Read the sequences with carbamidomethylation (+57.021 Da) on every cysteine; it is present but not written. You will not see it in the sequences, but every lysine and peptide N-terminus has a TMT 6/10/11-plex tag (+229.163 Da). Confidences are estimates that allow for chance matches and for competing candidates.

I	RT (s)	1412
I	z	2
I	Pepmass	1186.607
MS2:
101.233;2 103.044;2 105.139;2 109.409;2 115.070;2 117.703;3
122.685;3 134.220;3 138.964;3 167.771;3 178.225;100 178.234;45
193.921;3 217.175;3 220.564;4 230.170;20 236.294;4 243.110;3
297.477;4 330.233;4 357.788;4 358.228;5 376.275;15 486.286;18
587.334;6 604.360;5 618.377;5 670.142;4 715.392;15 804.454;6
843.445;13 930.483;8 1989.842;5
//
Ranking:
1. GAQTQQSPQGGQGNWNQK - 99%
Chemical formula: C94[13C]8H160N30[15N]2O33 | Calculated mass: 2371.2035 Da | Share of listed intensity explained: 37% | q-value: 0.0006
Peaks accounted for: 376.275 y1; 618.377 y3; 804.454 y4; 358.228 b2; 486.286 b3; 587.334 b4; 715.392 b5; 843.445 b6; 930.483 b7; 330.233 a2; 243.110 int. QGG; 230.170 tag ion

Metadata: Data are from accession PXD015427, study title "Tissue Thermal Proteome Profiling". Source organism: Rattus norvegicus. Proteins were digested with trypsin. The spectra come from Q Exactive, and fragmentation was by HCD.